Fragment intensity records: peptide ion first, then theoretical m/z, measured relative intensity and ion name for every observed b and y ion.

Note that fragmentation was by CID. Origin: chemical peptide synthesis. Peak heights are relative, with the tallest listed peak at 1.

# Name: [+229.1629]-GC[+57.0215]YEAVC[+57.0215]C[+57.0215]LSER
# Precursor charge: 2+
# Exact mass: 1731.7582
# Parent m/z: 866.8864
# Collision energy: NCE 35
1558.6538 = 0.287 (b11)
1446.5811 = 0.149 (y11)
1429.6112 = 0.128 (b10)
1342.5791 = 0.192 (b9)
1286.5504 = 0.234 (y10)
1229.4951 = 0.213 (b8)
1123.4871 = 0.298 (y9)
1069.4645 = 0.319 (b7)
994.4445 = 0.830 (y8)
923.4073 = 0.266 (y7)
909.4338 = 0.787 (b6)
824.3389 = 0.500 (y6)
810.3654 = 0.936 (b5)
739.3282 = 1.000 (b4)
723.7941 = 0.021 (y11++)
664.3083 = 0.181 (y5)
610.2856 = 0.234 (b3)
562.2472 = 0.011 (y9++)
504.2776 = 0.117 (y4)
497.7259 = 0.011 (y8++)
447.2223 = 0.234 (b2)
412.6731 = 0.011 (y6++)
391.1936 = 0.064 (y3)
304.1616 = 0.032 (y2)
287.1917 = 0.128 (b1)

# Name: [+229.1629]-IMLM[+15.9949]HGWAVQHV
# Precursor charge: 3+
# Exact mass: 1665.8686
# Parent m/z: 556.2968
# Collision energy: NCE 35
933.4689 = 0.038 (y8)
871.4731 = 0.025 (b5)
796.4100 = 0.177 (y7)
775.4021 = 0.089 (b11++)
739.3886 = 0.063 (y6)
734.4142 = 0.165 (b4)
706.8726 = 1.000 (b10++)
642.8434 = 0.342 (b9++)
593.3091 = 0.354 (b8++)
540.7558 = 0.165 (y9++)
482.2722 = 0.051 (y4)
474.2948 = 0.025 (b2)
467.2381 = 0.101 (y8++)
464.7509 = 0.190 (b6++)
436.2402 = 0.165 (b5++)
383.2037 = 0.025 (y3)
343.2543 = 0.025 (b1)
255.1452 = 0.114 (y2)

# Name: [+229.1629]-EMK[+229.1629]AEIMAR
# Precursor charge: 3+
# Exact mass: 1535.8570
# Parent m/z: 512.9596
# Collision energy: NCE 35
690.3604 = 1.000 (y6)
681.8799 = 0.240 (b8++)
646.3613 = 0.340 (b7++)
619.3232 = 0.020 (y5)
589.8330 = 0.140 (y8++)
580.8411 = 0.370 (b6++)
524.2991 = 0.370 (b5++)
490.2533 = 0.140 (b2)
459.7778 = 0.080 (b4++)
424.2592 = 0.060 (b3++)
377.1966 = 0.010 (y3)
359.2128 = 0.050 (b1)
175.1190 = 0.060 (y1)

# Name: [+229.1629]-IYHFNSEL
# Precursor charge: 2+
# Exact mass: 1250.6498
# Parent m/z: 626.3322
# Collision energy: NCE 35
991.5199 = 0.020 (b6)
909.4101 = 0.010 (y7)
904.4879 = 0.050 (b5)
790.4449 = 0.150 (b4)
746.3468 = 0.030 (y6)
643.3765 = 0.170 (b3)
609.2878 = 0.120 (y5)
560.7849 = 1.000 (b7++)
506.3176 = 0.060 (b2)
496.2636 = 0.170 (b6++)
462.2195 = 0.130 (y4)
452.7476 = 0.280 (b5++)
395.7261 = 0.050 (b4++)
348.1765 = 0.010 (y3)
343.2543 = 0.020 (b1)

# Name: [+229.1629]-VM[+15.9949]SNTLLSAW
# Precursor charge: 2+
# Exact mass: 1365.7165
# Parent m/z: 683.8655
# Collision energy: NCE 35
1162.6339 = 0.214 (b9)
1091.5968 = 0.428 (b8)
1004.5648 = 1.000 (b7)
891.4807 = 0.571 (b6)
778.3967 = 0.143 (b5)
563.3060 = 0.071 (b3)
476.2740 = 0.214 (b2)
363.1663 = 0.357 (y3)
276.1343 = 0.214 (y2)
205.0972 = 0.143 (y1)

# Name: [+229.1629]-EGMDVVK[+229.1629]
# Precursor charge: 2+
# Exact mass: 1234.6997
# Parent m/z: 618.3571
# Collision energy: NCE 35
877.5015 = 0.290 (y6)
860.4385 = 0.210 (b6)
820.4800 = 0.050 (y5)
761.3701 = 0.220 (b5)
689.4395 = 0.160 (y4)
662.3017 = 1.000 (b4)
574.4125 = 0.840 (y3)
547.2748 = 0.120 (b3)
475.3441 = 0.210 (y2)
416.2343 = 0.080 (b2)
376.2757 = 0.350 (y1)
359.2128 = 0.180 (b1)

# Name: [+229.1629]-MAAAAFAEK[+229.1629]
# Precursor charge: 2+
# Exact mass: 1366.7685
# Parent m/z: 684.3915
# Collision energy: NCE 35
1007.5723 = 0.900 (y8)
992.5073 = 0.610 (b8)
936.5352 = 0.690 (y7)
865.4981 = 0.780 (y6)
863.4647 = 0.480 (b7)
794.4610 = 0.830 (y5)
792.4276 = 0.550 (b6)
723.4238 = 0.930 (y4)
645.3591 = 1.000 (b5)
576.3555 = 0.750 (y3)
574.3220 = 0.930 (b4)
505.3183 = 0.390 (y2)
504.2898 = 0.260 (y8++)
503.2849 = 0.770 (b3)
433.2527 = 0.080 (y6++)
432.2478 = 0.630 (b2)
376.2757 = 0.740 (y1)
362.2156 = 0.080 (y4++)
361.2107 = 0.550 (b1)